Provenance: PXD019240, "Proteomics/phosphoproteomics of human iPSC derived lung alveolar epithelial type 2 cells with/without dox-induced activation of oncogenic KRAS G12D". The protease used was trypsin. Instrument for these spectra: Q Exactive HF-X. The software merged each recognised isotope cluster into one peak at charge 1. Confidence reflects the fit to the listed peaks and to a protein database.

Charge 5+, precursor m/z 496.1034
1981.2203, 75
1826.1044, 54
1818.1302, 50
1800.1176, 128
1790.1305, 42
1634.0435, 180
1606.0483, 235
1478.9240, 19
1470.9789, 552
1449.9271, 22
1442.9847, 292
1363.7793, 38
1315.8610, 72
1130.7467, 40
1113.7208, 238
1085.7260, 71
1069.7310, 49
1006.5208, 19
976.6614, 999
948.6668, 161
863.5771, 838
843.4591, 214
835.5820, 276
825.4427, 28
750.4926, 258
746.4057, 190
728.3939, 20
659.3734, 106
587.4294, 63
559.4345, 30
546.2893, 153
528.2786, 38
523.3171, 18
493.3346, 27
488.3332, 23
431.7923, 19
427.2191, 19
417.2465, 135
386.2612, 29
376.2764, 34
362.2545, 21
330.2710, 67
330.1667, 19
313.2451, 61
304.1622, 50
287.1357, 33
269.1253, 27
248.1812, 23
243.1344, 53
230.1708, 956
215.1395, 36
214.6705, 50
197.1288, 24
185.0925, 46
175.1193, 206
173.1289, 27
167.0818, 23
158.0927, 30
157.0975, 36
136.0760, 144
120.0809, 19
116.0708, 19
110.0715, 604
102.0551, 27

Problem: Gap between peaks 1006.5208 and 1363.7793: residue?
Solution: Gap 357.2585: lysine (K) with a TMT 6/10/11-plex tag, residue mass 357.2579.

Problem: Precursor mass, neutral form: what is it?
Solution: Taking the proton mass 1.00728 off the m/z and then multiplying by 5 gives 2475.481 Da.

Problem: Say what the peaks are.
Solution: 175.1193 y1 +R, 304.1622 y2 +E, 417.2465 y3 +L, 546.2893 y4 +E, 659.3734 y5 +L, 746.4057 y6 +S, 843.4591 y7 +P, 1006.5208 y8 +Y, 1363.7793 y9 +K(+229.16), 587.4294 b1 +(+229.16)-K(+229.16), 750.4926 b2 +Y, 863.5771 b3 +I, 976.6614 b4 +I, 1113.7208 b5 +H, 1470.9789 b6 +K(+229.16), 1634.0435 b7 +Y, 1818.1302 b9 +PS, 158.0927 y1-NH3, 287.1357 y2-NH3, 528.2786 y4-H2O, 728.3939 y6-H2O, 825.4427 y7-H2O, 1800.1176 b9-H2O, 559.4345 a1, 835.5820 a3, 948.6668 a4, 1085.7260 a5, 1442.9847 a6, 1606.0483 a7, 1790.1305 a9, 157.0975 int(PS-CO), 167.0818 int(PS-H2O), 185.0925 int(PS), 215.1395 int(LE-CO), 243.1344 int(LE), 330.1667 int(SLE), 427.2191 int(PSLE), 102.0551 imm(E), 110.0715 imm(H), 136.0760 imm(Y), 230.1708 intact tag

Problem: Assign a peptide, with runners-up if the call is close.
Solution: (+229.16)-K(+229.16)YIIHK(+229.16)YPSLELER
Certainty: 99%

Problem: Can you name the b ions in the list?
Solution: b1, b2, b3, b4, b5, b6, b7 and b9.

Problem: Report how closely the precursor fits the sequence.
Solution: theoretical_mz=496.1037; error=-0.6 ppm.

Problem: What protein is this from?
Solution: Heterochromatin protein 1-binding protein 3 (HP1BP3, Q5SSJ5), residues 185 to 198.

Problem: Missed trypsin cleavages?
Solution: 2, located after K1 and K6.